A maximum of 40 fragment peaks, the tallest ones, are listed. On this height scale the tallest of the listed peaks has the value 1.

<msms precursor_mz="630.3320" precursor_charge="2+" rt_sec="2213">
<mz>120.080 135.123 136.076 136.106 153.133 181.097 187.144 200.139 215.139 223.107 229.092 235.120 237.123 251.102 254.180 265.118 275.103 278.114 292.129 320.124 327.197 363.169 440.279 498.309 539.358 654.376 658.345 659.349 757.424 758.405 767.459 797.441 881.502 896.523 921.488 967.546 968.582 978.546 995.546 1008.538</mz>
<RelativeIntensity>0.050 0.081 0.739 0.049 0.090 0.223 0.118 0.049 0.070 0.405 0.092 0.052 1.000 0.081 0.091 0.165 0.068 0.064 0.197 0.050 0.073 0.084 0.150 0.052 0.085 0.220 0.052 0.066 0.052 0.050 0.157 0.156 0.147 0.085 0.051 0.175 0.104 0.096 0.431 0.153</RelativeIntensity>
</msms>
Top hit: TYNNLDVSVTK(+6.02)
How sure: high
Mods: a heavy SILAC label on K11
Mass error: -0.5 ppm
Intensity explained: 56%
Protein match: 5'-AMP-activated protein kinase subunit gamma-1 (PRKAG1, P54619)
Location: 254-264
Measured neutral mass: 1258.649 Da
Fragment assignments:
ion	m/z
a2	237.123
imm. Y	136.076
y9	995.546
y6	654.376
b2	265.118
y7	767.459
y4	440.279
y8	881.502
internal NN	229.092
y2	254.180
y1	153.133
y1-H2O	135.123
internal YN	278.114
y1-NH3	136.106

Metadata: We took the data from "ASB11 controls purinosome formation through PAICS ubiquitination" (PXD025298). Taxon: Homo sapiens. Sample details: material: kidney cells; treatment: proteasome inhibitor MG132; dose: 1 mM; time: 16 hours; medium: SILAC DMEM with 10% dialyzed fetal bovine serum; extract: K-ε-GG ubiquitin remnant peptide enrichment; method: SILAC (heavy Arg10/Lys6 vs light), Orbitrap Elite; silac mix: ASB11 overexpression (heavy) vs empty vector (light). Proteolytic enzyme: trypsin. MS/MS fragmentation: HCD.